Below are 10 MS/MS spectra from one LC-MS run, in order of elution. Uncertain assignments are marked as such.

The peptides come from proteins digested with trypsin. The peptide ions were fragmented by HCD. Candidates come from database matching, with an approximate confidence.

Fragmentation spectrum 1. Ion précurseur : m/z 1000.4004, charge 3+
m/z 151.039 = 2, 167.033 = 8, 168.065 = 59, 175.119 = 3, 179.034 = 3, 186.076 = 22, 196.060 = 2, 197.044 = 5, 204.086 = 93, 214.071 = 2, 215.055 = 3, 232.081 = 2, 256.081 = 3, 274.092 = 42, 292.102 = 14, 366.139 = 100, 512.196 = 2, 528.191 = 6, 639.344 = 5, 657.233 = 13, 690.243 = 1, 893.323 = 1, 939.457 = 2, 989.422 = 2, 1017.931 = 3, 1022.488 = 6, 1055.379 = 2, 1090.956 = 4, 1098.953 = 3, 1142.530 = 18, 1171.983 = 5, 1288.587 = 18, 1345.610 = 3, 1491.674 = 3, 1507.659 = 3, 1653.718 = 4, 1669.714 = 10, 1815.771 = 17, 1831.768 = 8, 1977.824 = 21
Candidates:
1) AN[+2059.7349]DTSYIR	90%
Ion assignments: ox HexHexNAc 366.139, ox HexNAc 204.086, ox HexNAc-2H2O 168.065, ox NeuAc-H2O 274.092, ox HexNAc-H2O 186.076, Y1+Fuc 1288.587, Y1 1142.530, ox NeuAc 292.102, ox HexHexNAcNeuAc 657.233, Y4 1669.714, Y5 1831.768, ox Hex2HexNAc 528.191, y5 639.344, Y2 1345.610, Y3 1507.659, Y2+Fuc 1491.674, y1 175.119, ox HexHexNAcFuc 512.196, Y0 939.457

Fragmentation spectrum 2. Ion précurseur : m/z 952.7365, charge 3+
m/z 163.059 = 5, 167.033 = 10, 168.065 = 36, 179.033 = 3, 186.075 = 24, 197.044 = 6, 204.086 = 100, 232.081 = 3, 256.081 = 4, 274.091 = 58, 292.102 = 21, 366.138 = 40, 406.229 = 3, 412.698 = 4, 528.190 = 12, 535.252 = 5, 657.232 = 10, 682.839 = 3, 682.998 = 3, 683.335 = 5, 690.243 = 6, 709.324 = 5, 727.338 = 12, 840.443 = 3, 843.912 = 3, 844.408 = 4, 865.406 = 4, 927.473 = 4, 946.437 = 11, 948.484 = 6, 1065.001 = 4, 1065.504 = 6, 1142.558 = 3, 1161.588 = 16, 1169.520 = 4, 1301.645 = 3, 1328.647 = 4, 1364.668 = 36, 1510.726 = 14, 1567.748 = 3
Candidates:
1) N[+1694.6027]VTAQIC[+57.0215]IDK	90%
Ion assignments: ox HexNAc 204.086, ox NeuAc-H2O 274.091, ox HexHexNAc 366.138, ox HexNAc-2H2O 168.065, Y1 1364.668, ox HexNAc-H2O 186.075, ox NeuAc 292.102, Y0 1161.588, Y1+Fuc 1510.726, ox Hex2HexNAc 528.190, Y4 2+ 946.437, ox HexHexNAcNeuAc 657.232, y8 948.484, y4 535.252, Y3 2+ 865.406, Y2 1567.748, Y1 2+ 682.839

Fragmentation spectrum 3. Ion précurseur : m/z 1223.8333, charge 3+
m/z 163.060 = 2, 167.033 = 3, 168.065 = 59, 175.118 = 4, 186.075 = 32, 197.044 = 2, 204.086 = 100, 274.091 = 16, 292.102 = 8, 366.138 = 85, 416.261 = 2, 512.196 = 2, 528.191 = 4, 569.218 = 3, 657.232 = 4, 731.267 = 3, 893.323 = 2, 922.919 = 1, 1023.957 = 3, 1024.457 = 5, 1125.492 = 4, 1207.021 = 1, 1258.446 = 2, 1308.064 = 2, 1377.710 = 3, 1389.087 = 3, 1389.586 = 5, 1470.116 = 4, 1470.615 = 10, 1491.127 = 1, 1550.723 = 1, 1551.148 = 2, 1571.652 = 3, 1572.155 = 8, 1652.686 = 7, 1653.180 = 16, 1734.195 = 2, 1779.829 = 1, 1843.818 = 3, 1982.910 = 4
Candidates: unassigned

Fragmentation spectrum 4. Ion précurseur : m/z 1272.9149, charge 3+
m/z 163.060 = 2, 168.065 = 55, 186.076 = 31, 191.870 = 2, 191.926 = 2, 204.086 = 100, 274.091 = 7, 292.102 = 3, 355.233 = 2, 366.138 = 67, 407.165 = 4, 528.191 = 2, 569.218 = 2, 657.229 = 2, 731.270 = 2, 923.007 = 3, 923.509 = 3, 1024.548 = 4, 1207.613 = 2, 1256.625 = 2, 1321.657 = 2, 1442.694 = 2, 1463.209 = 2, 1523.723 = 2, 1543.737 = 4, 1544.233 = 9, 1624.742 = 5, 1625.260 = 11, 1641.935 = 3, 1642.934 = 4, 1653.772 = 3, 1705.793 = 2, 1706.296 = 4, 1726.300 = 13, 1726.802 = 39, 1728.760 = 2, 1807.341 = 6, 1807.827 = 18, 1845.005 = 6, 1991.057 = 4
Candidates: no reliable match

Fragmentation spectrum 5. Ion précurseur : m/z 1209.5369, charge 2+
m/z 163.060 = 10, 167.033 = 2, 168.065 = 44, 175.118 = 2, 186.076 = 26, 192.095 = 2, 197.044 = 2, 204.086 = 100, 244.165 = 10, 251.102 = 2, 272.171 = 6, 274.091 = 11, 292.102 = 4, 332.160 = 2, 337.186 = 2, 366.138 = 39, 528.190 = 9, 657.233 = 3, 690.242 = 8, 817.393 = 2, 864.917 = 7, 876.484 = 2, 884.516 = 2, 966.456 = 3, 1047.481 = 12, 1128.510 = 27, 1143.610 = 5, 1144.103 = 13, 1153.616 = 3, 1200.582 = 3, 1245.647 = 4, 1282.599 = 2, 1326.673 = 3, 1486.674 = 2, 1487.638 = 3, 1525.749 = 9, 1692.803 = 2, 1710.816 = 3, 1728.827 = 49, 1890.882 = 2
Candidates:
1) YSVANDTGFVDIPK, glycosylated (about 892 Da of glycan, composition uncertain)	90%
Ion assignments: ox HexNAc 204.086, Y1 1728.827, ox HexNAc-2H2O 168.065, ox HexHexNAc 366.138, Y4 2+ 1128.510, ox HexNAc-H2O 186.076, Y3 2+ 1047.481, y2 244.165, Y0 1525.749, ox Hex2HexNAc 528.190, Y1 2+ 864.917, Y2 2+ 966.456, b3-H2O 332.160, b2 251.102, y8 876.484, b12 1282.599

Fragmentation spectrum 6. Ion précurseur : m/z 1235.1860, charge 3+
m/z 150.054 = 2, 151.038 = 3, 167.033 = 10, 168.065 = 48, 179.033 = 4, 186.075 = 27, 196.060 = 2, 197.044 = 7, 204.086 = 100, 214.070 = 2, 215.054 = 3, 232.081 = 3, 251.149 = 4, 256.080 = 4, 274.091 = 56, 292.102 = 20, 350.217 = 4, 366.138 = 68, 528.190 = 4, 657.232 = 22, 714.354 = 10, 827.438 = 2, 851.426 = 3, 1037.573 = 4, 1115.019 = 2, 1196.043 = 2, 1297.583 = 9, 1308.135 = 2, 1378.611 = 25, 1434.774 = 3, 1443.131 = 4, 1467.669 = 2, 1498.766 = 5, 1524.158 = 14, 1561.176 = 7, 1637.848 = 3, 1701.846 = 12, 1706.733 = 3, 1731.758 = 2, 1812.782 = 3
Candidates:
1) N[+2204.7724]LSM[+15.9949]PLLPADFHK	90%
Ion assignments: ox HexNAc 204.086, ox HexHexNAc 366.138, ox NeuAc-H2O 274.091, ox HexNAc-2H2O 168.065, ox HexNAc-H2O 186.075, ox HexHexNAcNeuAc 657.232, ox NeuAc 292.102, Y1 1701.846, y6 714.354, Y0 1498.766, y9 1037.573, ox Hex2HexNAc 528.190, Y1 2+ 851.426, Y4 2+ 1115.019, Y5 2+ 1196.043, y7 827.438

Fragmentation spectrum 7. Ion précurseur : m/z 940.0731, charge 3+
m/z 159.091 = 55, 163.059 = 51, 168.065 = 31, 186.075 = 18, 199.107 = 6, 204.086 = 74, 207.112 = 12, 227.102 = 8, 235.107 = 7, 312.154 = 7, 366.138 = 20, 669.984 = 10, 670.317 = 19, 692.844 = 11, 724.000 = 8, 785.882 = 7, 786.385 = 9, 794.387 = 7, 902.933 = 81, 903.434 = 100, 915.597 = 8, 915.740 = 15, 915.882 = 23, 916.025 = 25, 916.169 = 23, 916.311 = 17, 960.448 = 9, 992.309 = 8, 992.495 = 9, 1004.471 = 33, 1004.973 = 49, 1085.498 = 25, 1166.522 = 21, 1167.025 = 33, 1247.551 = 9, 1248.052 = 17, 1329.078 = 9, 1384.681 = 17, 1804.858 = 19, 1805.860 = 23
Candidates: none found

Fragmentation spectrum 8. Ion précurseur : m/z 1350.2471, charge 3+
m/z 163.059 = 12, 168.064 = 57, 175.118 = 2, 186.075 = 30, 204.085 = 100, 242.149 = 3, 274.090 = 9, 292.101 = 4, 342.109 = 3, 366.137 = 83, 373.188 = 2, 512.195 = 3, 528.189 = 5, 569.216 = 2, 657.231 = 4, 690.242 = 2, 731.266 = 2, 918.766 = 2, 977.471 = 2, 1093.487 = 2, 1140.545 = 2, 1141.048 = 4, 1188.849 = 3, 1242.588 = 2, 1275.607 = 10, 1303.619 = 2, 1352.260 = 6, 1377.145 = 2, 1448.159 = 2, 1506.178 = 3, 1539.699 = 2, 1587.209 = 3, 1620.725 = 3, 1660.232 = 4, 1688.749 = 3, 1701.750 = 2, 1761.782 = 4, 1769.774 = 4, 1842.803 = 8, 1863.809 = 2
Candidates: no peptide assigned

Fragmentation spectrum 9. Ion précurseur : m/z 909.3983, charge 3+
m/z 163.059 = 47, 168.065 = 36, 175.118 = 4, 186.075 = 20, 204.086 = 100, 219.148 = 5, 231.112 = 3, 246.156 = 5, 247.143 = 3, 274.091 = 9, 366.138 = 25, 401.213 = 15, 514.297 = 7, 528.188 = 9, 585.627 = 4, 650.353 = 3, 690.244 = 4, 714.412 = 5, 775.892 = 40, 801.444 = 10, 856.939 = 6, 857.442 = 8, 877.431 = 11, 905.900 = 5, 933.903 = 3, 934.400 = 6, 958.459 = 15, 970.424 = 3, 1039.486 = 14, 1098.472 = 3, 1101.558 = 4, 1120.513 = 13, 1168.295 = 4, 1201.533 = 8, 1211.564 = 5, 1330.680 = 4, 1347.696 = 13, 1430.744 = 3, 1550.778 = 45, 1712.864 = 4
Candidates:
1) FVNWSSLLPER, glycosylated (about 1378 Da of glycan, composition uncertain)	90%
Ion assignments: ox HexNAc 204.086, Y1 1550.778, Y1 2+ 775.892, ox HexNAc-2H2O 168.065, ox HexHexNAc 366.138, ox HexNAc-H2O 186.075, y3 401.213, Y3 2+ 958.459, Y4 2+ 1039.486, Y0 1347.696, Y5 2+ 1120.513, Y2 2+ 877.431, y7 801.444, ox Hex2HexNAc 528.188, y4 514.297, a2 219.148, y6 714.412, y9 1101.558, y1 175.118, b2 247.143

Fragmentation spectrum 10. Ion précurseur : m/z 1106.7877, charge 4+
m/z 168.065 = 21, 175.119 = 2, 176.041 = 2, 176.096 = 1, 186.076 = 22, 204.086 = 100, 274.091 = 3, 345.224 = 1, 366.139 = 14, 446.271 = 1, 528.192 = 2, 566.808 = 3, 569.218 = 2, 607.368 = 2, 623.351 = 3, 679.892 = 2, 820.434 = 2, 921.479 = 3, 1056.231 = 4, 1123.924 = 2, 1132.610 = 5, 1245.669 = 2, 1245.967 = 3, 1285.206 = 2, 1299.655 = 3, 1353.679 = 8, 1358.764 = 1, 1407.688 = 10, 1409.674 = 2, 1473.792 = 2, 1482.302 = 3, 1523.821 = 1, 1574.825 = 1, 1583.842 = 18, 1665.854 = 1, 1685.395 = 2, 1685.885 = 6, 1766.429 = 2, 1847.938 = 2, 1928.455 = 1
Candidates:
1) LSLHRPALEDLLLGSEAN[+1460.5288]LTC[+57.0215]TLTGLR	90%
Ion assignments: ox HexNAc 204.086, ox HexNAc-H2O 186.076, ox HexNAc-2H2O 168.065, Y1 2+ 1583.842, ox HexHexNAc 366.139, Y2 2+ M+1 1685.885, b10 1132.610, Y1 3+ 1056.231, Y0 2+ 1482.302, y8 921.479, b10 2+ 566.808, b11 2+ 623.351, Y2 2+ 1685.395, b12 2+ 679.892, y1 175.119, Y2 3+ 1123.924, ox Hex2HexNAc 528.192, y7 820.434, b5 607.368, y3 345.224, y4 446.271, Y5 2+ 1928.455